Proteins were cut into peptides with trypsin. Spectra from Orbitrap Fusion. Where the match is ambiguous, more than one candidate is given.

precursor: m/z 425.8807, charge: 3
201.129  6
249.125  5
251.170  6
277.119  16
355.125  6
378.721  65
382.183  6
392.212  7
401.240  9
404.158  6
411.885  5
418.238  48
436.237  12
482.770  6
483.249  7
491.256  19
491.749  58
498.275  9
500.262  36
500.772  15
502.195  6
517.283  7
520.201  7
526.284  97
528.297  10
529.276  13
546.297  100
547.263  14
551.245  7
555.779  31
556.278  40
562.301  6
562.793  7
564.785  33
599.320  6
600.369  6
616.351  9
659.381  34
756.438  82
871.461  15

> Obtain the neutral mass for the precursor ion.
Using (m/z − 1.00728) × 3, the mass is 1274.620 Da.

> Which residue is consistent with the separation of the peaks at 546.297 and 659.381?
Observed difference: 113.084. Matching residue: leucine or isoleucine (L/I). Residue mass: 113.084.

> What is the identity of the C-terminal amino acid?
Arginine (R)

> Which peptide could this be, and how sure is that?
FEQDPIQKDR, probability 99%

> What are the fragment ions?
* 418.238 = y3
* 546.297 = y4
* 659.381 = y5
* 756.438 = y6
* 378.721 = y6(2+)
* 871.461 = y7
* 436.237 = y7(2+)
* 500.262 = y8(2+)
* 564.785 = y9(2+)
* 277.119 = b2
* 520.201 = b4
* 528.297 = y4-H2O
* 529.276 = y4-NH3
* 491.256 = y8-H2O(2+)
* 491.749 = y8-NH3(2+)
* 555.779 = y9-H2O(2+)
* 556.278 = y9-NH3(2+)
* 502.195 = b4-H2O
* 249.125 = a2

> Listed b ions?
b2 and b4.

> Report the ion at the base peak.
The peak at m/z 546.297 is y4: the last 4 residues (QKDR), charge 1+.

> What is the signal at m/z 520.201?
You are looking at b4 at m/z 520.201, which corresponds to the first 4 residues (FEQD), charge 1+.